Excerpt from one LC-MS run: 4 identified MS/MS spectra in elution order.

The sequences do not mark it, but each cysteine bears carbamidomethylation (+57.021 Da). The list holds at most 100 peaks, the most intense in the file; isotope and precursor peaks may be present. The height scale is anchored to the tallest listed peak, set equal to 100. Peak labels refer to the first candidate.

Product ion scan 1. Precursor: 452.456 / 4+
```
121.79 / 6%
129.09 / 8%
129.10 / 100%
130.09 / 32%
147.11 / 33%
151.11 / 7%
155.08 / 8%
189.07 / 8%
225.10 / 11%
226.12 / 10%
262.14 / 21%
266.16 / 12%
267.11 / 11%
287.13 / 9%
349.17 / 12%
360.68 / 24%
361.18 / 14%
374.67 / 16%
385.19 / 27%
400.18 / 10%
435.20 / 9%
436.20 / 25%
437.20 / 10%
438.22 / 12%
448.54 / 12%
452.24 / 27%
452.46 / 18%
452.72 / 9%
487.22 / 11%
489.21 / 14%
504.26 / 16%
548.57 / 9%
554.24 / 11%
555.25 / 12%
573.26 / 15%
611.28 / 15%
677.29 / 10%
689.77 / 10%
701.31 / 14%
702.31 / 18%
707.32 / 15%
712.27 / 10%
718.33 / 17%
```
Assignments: [(129.10, "y1-H2O"), (147.11, "y1"), (130.09, "y1-NH3"), (436.20, "y4"), (262.14, "y2"), (702.31, "y6"), (452.46, "parent++++"), (374.67, "b6++"), (611.28, "b5"), (573.26, "y5"), (489.21, "b8++"), (349.17, "y3"), (266.16, "b2"), (555.25, "y5-H2O"), (554.24, "b14+++"), (287.13, "y5++")]
Ranked matches:
1) HKSEEHNDKEHSSDK, probability 0.99
Mods: none; Protein: Arginine/serine-rich coiled-coil protein 2 (RSRC2, Q7L4I2); Position in protein: 83-97; Observed mass: 1805.795 Da

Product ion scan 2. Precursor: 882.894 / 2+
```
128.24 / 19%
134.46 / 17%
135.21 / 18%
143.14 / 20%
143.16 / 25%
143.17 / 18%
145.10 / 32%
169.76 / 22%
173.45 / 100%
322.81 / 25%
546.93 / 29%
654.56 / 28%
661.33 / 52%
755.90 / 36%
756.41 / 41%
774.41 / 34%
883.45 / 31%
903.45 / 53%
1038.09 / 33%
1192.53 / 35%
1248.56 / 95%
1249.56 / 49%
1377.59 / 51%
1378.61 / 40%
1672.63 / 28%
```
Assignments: [(1248.56, "y10"), (903.45, "y7"), (661.33, "y5"), (1249.56, "y10 13C"), (774.41, "y6"), (145.10, "a2")]
Ranked matches:
1) TASQEGCQELTQEQR, probability 0.90
Mods: only the fixed ones; Protein: Peroxisomal ATPase PEX1 (PEX1, O43933); Position in protein: 1179-1193; Observed mass: 1763.773 Da

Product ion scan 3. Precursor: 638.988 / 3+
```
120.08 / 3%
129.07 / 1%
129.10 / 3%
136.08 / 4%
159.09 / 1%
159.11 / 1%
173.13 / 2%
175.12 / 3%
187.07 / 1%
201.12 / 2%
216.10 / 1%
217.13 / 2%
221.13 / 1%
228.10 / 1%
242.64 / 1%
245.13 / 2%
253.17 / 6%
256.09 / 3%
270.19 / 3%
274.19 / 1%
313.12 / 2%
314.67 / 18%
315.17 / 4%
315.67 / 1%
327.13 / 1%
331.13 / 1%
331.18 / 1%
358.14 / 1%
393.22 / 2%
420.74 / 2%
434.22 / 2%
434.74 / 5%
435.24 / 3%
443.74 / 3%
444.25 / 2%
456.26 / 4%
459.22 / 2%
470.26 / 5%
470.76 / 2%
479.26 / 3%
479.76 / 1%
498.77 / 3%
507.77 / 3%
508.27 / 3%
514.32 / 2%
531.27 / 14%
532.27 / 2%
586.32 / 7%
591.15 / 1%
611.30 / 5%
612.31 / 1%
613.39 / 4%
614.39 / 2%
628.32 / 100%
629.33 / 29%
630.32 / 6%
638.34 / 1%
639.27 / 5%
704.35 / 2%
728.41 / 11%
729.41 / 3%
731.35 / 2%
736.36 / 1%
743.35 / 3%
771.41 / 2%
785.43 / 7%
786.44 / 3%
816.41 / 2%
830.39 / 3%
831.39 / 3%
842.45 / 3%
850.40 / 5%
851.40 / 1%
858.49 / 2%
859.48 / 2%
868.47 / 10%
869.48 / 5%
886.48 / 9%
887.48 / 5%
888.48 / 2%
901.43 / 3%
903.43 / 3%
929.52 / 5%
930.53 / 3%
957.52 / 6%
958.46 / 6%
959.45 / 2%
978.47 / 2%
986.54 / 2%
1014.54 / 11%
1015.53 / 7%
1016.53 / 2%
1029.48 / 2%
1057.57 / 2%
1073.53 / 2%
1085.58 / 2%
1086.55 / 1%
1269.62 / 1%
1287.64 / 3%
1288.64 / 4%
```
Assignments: [(628.32, "y5"), (629.33, "y5 13C"), (314.67, "y5++"), (531.27, "y4"), (1014.54, "b10"), (728.41, "b6"), (868.47, "b8-H2O"), (886.48, "b8"), (785.43, "b7"), (958.46, "y9"), (957.52, "b9"), (253.17, "b2-NH3"), (434.74, "b8-H2O++"), (611.30, "y5-NH3"), (887.48, "b8 13C"), (869.48, "b8-H2O 13C"), (470.26, "b9-H2O++"), (929.52, "a9"), (613.39, "b5"), (315.17, "y5++ 13C"), (1288.64, "b13 13C"), (1287.64, "b13"), (743.35, "y6"), (120.08, "immonium F"), (498.77, "b10-H2O++"), (175.12, "y1"), (830.39, "y7"), (786.44, "b7 13C"), (729.41, "b6 13C"), (930.53, "a9 13C"), (831.39, "y7 13C"), (507.77, "b10++"), (435.24, "b8-H2O++ 13C"), (479.26, "b9++"), (270.19, "b2"), (508.27, "b10++ 13C"), (443.74, "b8++"), (901.43, "y8"), (614.39, "b5 13C"), (858.49, "a8"), (245.13, "internal PF"), (1085.58, "b11"), (1057.57, "a11"), (859.48, "a8 13C"), (217.13, "internal PF-CO"), (434.22, "y3"), (514.32, "b4"), (444.25, "b8++ 13C"), (470.76, "b9-H2O++ 13C"), (986.54, "a10"), (532.27, "y4 13C"), (393.22, "b7++"), (1029.48, "y10"), (459.22, "internal PFVD"), (129.07, "internal AG"), (612.31, "y5-NH3 13C"), (1269.62, "b13-H2O"), (216.10, "internal GAS"), (274.19, "y2"), (315.67, "y5++ 13C2"), (479.76, "b9++ 13C")]
Ranked matches:
1) LRPFVDGTAGASDPPCVR, probability 0.99
Mods: only the fixed ones; Protein: Kinesin-like protein KIF22 (KIF22, Q14807); Position in protein: 50-67; Observed mass: 1913.942 Da

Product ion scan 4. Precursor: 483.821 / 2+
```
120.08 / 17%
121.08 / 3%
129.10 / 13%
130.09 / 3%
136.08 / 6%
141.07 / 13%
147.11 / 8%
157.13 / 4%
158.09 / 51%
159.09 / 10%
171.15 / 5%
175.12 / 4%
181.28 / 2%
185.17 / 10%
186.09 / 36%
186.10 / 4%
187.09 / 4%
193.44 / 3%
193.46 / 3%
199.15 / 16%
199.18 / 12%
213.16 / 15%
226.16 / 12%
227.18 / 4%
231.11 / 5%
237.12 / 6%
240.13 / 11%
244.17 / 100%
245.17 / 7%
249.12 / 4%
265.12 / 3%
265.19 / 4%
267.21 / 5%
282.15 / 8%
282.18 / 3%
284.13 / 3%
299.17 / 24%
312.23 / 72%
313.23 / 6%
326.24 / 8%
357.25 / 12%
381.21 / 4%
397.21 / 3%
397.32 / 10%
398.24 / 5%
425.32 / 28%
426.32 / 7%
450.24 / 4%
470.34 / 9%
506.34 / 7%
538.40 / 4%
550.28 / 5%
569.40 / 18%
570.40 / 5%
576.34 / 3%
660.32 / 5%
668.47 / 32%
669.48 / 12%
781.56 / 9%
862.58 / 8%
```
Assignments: [(244.17, "y2"), (312.23, "internal IVV"), (158.09, "a2"), (186.09, "b2"), (668.47, "y6"), (425.32, "internal IVVL"), (299.17, "b3"), (569.40, "y5"), (199.15, "internal VV"), (213.16, "internal IV"), (129.10, "y1-H2O"), (199.18, "internal LI-CO"), (669.48, "y6 13C"), (357.25, "y3"), (226.16, "y2-H2O"), (185.17, "internal IV-CO"), (470.34, "y4"), (781.56, "y7"), (147.11, "y1"), (282.15, "b3-NH3"), (326.24, "internal VLI"), (426.32, "internal IVVL 13C"), (245.17, "y2 13C"), (313.23, "internal IVV 13C"), (570.40, "y5 13C"), (171.15, "internal VV-CO"), (398.24, "b4"), (381.21, "b4-NH3"), (187.09, "b2 13C"), (227.18, "internal LI"), (130.09, "y1-NH3")]
Ranked matches:
1) NAIVVLIPK, probability 0.99
Mods: none; Protein: Exosome complex exonuclease RRP44 (DIS3, Q9Y2L1); Position in protein: 858-866; Observed mass: 965.627 Da

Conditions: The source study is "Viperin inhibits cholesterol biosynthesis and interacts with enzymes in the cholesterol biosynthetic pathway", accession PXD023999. This one is from Homo sapiens. The sample: strain: HEK293T; material: cells; genotype: 3x-FLAG empty vector; treatment: anti-FLAG pull-down; extract: anti-FLAG immunoprecipitation. Peptides were generated by digestion with trypsin. The instrument in this experiment was Orbitrap Fusion; ions were fragmented by HCD.